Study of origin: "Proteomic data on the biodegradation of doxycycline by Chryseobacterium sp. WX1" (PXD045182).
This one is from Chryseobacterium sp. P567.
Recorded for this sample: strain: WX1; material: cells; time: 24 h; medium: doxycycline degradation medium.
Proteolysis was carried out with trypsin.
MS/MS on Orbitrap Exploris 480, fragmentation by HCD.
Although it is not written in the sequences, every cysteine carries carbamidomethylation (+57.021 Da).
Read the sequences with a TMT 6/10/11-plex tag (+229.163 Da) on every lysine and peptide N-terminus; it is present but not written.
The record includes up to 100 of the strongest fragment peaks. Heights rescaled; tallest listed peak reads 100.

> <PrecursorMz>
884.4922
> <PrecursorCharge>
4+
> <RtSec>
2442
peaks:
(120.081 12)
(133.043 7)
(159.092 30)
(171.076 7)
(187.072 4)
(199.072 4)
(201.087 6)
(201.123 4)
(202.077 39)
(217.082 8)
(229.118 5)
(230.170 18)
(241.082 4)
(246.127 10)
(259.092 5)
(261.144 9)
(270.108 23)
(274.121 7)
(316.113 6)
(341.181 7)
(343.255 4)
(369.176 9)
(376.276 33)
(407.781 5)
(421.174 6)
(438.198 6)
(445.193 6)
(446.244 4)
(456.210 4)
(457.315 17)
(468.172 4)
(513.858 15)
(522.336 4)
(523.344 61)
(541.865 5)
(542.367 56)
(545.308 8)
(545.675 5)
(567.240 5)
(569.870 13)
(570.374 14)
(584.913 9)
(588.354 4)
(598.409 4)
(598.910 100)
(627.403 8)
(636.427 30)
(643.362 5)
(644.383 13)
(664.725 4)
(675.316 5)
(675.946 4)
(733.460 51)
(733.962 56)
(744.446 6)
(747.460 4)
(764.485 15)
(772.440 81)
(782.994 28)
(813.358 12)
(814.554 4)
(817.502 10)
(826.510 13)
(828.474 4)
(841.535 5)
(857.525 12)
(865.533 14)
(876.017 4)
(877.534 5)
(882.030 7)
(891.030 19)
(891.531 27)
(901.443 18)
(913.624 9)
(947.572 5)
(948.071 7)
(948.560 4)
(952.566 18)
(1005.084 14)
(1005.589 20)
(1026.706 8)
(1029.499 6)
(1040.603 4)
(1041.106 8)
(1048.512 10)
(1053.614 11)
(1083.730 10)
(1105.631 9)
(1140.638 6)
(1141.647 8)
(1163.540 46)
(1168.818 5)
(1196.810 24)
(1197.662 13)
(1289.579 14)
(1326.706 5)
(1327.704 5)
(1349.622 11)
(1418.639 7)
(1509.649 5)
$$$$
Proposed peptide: KGVAVIGLPGDVSELDAEEGSTSTQIFK
Confidence: confident, 99%
Runners-up: none found
Modified residues: only the fixed ones
Chemical formula: C148[13C]12H263N34[15N]3O51
Calculated monoisotopic mass: 3533.9437 Da
Mass error: -1.1 ppm
Matched intensity: 63%
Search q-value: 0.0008
Protein match: Ubiquinone-dependent pyruvate dehydrogenase (EU348_13655, A0A411DP70)
Residues: 150-177
Neutral mass: 3533.940 Da
Fragment assignments: 598.910 (b(8)²⁺) | 523.344 (y(2)) | 542.367 (b(7)²⁺) | 733.962 (b(11)²⁺ M+1) | 733.460 (b(11)²⁺) | 376.276 (y(1)) | 636.427 (y(3)) | 782.994 (b(12)²⁺) | 891.531 (b(14)²⁺ M+1) | 1196.810 (b(8)) | 270.108 (int PGD) | 1005.589 (b(16)²⁺ M+1) | 891.030 (b(14)²⁺) | 230.170 (cleaved tag) | 952.566 (y(6)) | 457.315 (b(5)²⁺) | 513.858 (b(6)²⁺) | 764.485 (y(4)) | 865.533 (y(5)) | 1005.084 (b(16)²⁺) | 1197.662 (y(9)) | 826.510 (b(13)²⁺) | 120.081 (F immonium) | 1053.614 (y(7)) | 1083.730 (b(7)) | 817.502 (b(13)-H2O²⁺) | 913.624 (b(5)) | 369.176 (int PGDV) | 1026.706 (b(6)) | 1041.106 (b(17)²⁺ M+1) | 1141.647 (y(8) M+1) | 217.082 (int SE) | 882.030 (b(14)-H2O²⁺) | 948.071 (b(15)²⁺ M+1) | 1140.638 (y(8)) | 316.113 (int DAE) | 201.087 (int AE) | 445.193 (int SELD) | 1168.818 (a(8)) | 407.781 (b(4)²⁺) | 229.118 (int LD) | 259.092 (int EE) | 1327.704 (y(10) M+1) | 947.572 (b(15)²⁺) | 1326.706 (y(10)) | 1040.603 (b(17)²⁺) | 199.072 (int SE-H2O) | 675.946 (b(10)²⁺) | 814.554 (b(4)) | 187.072 (int DA) | 201.123 (int LD-CO) | 747.460 (y(4)-NH3) | 456.210 (int PGDVS) | 241.082 (int EE-H2O)